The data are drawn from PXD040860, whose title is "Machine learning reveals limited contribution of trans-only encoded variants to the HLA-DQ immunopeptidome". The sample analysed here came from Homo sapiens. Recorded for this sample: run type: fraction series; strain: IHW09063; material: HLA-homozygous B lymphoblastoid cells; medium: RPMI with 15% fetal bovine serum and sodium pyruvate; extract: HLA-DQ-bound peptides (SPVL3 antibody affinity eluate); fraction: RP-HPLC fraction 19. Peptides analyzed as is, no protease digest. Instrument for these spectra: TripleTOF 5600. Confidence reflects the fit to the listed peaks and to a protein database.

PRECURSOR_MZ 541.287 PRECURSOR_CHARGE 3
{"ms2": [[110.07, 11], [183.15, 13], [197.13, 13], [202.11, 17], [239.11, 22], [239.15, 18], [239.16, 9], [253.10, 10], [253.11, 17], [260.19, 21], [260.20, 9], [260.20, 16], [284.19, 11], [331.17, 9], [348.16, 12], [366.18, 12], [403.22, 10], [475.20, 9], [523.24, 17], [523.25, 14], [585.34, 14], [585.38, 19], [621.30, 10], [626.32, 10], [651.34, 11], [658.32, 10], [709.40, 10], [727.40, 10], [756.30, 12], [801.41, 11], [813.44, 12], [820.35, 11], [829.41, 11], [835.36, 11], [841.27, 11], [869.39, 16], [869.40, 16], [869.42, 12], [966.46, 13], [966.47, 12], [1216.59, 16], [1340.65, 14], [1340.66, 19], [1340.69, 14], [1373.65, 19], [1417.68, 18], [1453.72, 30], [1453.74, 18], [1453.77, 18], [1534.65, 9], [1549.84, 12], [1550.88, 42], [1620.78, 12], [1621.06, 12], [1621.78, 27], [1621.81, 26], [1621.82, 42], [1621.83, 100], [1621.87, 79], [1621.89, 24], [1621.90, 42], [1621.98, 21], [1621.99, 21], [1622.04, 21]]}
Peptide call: APINFHQNDPVEIK (prob. 90%)
PTMs: none
Chemical formula: C73H112N20O22
Cleavages seen: 4 of 13
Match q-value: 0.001
Protein: Transmembrane 9 superfamily member 4 (TM9SF4, Q92544)
Observed mass: 1620.839 Da
Fragment annotation: imm H 110.07, y2 260.20, y5-18(2+) 284.19, y5 585.38, y12(2+) 727.40, b11-17 1216.59, y11 1340.66, y12 1453.74, prec 1621.83